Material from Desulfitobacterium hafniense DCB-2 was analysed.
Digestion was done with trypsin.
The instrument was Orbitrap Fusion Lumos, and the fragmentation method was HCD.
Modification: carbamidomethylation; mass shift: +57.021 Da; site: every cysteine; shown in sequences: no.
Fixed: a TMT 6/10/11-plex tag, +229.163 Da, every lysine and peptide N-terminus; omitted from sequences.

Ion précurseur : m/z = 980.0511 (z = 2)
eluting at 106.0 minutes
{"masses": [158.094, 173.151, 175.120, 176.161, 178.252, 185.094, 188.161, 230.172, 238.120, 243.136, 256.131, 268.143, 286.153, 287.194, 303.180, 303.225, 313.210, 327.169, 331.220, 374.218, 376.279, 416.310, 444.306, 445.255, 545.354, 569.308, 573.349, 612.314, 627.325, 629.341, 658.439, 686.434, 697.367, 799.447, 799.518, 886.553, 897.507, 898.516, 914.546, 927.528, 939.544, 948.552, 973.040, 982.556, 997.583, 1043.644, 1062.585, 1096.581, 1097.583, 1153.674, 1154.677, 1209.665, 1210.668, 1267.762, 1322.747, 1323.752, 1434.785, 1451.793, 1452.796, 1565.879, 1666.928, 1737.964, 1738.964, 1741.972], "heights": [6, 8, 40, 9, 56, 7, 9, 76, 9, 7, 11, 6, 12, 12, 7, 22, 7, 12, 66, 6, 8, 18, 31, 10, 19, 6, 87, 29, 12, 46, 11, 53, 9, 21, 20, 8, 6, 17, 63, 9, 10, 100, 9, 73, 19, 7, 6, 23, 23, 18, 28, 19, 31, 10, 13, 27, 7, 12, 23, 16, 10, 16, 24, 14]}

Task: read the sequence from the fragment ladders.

The 2+ precursor ion, m/z 980.0511, has neutral mass 1958.088 Da.

y series, reading in from the C-terminus, initial value water plus a proton (19.018):
y1 175.120: +156.102 = R
y2 303.180: +128.060 = Q
y3 374.218: +71.038 = A
y4 445.255: +71.037 = A
y6 629.341: +184.086 = a gap that could be P + S
y8 799.447: +170.106 = a gap that could be A + V, or G + L/I
y9 898.516: +99.069 = V
From the last y ion to the whole peptide (MH+): 1060.58 = a gap (residues unknown)

The b-ion series, read from the N-terminus, with a start of 1.007 (one proton):
b1 331.220: +330.213 = T with the terminal +229.16
b2 444.306: +113.086 = L/I
b3 573.349: +129.043 = E
b4 686.434: +113.085 = L/I
b5 799.518: +113.084 = L/I
b6 914.546: +115.028 = D

b 914.546 plus y 898.516 differs from the neutral mass plus two protons by 147.04 = M(+15.99)

Result: TLELLDM(ox)V[170.106][184.086]AAQR, incomplete where a mass is shown. Leu and Ile weigh the same, so both are written L.

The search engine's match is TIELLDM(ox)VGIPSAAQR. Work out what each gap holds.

The gap of 170.106 is GI, calculated 170.106.
The gap of 184.086 is PS, calculated 184.085.
The whole peptide comes to 1958.071 Da, against 1958.088 measured.

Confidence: near certain, 99%
Assigned peaks:
573.35  b3
230.17  whole tag
331.22  b1
914.55  b6
686.43  b4
629.34  y6
175.12  y1
444.31  b2
612.31  y6-NH3
1097.58  y11-CH4SO isotope
1096.58  y11-CH4SO
303.23  a1
799.45  y8
799.52  b5
545.35  a3
997.58  b7-CH4SO
1209.67  y12-CH4SO
1153.67  b9-CH4SO
416.31  a2
898.52  y9
1322.75  y13-CH4SO
1451.79  y14-CH4SO
286.15  y2-NH3
327.17  PSAA internal
256.13  PSA internal
658.44  a4
445.26  y4
238.12  PSA-H2O internal
886.55  a6
303.18  y2
243.14  IE internal
185.09  PS internal
374.22  y3
158.09  y1-NH3